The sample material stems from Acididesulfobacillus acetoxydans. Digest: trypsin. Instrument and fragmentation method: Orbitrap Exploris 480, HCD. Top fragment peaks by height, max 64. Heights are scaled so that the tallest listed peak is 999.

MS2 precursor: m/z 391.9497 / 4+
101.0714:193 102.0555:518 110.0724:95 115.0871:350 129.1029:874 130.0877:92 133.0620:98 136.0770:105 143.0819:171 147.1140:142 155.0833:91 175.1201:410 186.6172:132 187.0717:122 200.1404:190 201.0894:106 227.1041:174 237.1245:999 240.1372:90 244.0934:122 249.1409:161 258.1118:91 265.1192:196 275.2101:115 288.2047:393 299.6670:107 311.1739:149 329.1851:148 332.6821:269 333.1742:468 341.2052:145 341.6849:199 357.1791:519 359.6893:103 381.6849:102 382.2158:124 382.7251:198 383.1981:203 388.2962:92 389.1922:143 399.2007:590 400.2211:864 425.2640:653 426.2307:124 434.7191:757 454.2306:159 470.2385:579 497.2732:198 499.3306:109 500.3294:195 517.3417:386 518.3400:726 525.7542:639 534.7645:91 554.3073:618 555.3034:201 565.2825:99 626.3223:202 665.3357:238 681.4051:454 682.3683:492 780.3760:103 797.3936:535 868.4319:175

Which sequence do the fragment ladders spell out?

The precursor sits at m/z 391.9497 with charge 4+, so the neutral mass is 1563.770 Da.

y ladder from the C-terminus, baseline water + proton = 19.018:
y1 175.1201: +156.1023 = R
y2 288.2047: +113.0846 = L/I
y3 425.2640: +137.0593 = H
y4 554.3073: +129.0433 = E
y5 682.3683: +128.0610 = Q
y6 797.3936: +115.0253 = D
y7 868.4319: +71.0383 = A
MH+ minus the last y ion: 696.35 = residues not identified by this step

b-ion series, N-terminus onward, starting at 1.007 (a proton):
b2 200.1404: +199.1331 = a gap (could be A + K, in either order)
b3 329.1851: +129.0447 = E
b4 400.2211: +71.0360 = A
b5 497.2732: +97.0521 = P
b6 626.3223: +129.0491 = E

b 626.3223 plus y 868.4319 differs from the neutral mass plus two protons by 71.03 = A

Result: [199.1331]EAPEAADQEHLR, incomplete where a mass is shown. L is written for L/I.

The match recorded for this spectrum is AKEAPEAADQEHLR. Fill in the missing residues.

AK weighs 199.132, for the gap of 199.1331.
Peptide mass: 1563.764 Da (calculated).

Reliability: secure, 98%
Peak labels:
mz,ion
101.0714,Q immonium
102.0555,E immonium
110.0724,H immonium
115.0871,internal AA-28
143.0819,internal AA
175.1201,y1
187.0717,internal AD
200.1404,b2
201.0894,internal EA
227.1041,internal PE
240.1372,b5-18^2+
244.0934,internal DQ
249.1409,b5^2+
258.1118,internal QE
288.2047,y2
311.1739,b3-18
329.1851,b3
332.6821,y5-18^2+
333.1742,y5-17^2+
341.6849,y5^2+
383.1981,b4-17
389.1922,y10^3+
399.2007,y6^2+
400.2211,b4
425.2640,y3
434.7191,y7^2+
470.2385,y8^2+
497.2732,b5
525.7542,y9-18^2+
534.7645,y9^2+
554.3073,y4
626.3223,b6
665.3357,y5-17
682.3683,y5
797.3936,y6
868.4319,y7